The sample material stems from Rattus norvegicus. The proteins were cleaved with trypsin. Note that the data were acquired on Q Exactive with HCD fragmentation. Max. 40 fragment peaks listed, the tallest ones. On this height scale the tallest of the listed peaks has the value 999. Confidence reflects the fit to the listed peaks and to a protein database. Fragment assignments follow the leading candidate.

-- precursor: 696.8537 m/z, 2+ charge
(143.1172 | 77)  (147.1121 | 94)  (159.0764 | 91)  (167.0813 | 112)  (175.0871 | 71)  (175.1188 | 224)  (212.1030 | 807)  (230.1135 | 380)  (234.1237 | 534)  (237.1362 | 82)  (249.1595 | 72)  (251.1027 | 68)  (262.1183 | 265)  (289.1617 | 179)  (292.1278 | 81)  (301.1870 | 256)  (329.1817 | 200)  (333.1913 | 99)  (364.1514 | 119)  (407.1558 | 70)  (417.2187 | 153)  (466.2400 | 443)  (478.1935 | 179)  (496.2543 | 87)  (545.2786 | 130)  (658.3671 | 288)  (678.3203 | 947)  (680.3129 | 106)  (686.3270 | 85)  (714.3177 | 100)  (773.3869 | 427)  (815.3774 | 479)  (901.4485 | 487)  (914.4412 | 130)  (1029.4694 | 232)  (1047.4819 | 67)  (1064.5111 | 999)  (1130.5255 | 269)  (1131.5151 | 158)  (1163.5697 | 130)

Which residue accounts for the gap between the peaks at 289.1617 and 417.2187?
The gap is 128.0570, which matches glutamine (Q), residue mass 128.0586.

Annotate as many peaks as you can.
m/z 175.1188: y1 +R
m/z 289.1617: y3 +GG
m/z 417.2187: y4 +Q
m/z 545.2786: y5 +Q
m/z 658.3671: y6 +L
m/z 773.3869: y7 +D
m/z 901.4485: y8 +Q
m/z 1064.5111: y9 +Y
m/z 1163.5697: y10 +V
m/z 159.0764: b2 +AS
m/z 230.1135: b3 +A
m/z 329.1817: b4 +V
m/z 1047.4819: y9-NH3
m/z 212.1030: b3-H2O
m/z 301.1870: a4
m/z 292.1278: int(YQ)
m/z 407.1558: int(YQD)

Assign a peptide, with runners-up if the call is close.
ASAVYQDLQQGGR
Reliability: 90%
Other contenders: n/a
Likely also present: NFTDVHPDYGAR, 2+, precursor 696.32. Ions: b2 262.1183, y4 466.2400, b4 478.1935, y6 678.3203, b6 714.3177, y7 815.3774, y8 914.4412, y9 1029.4694, y10 1130.5255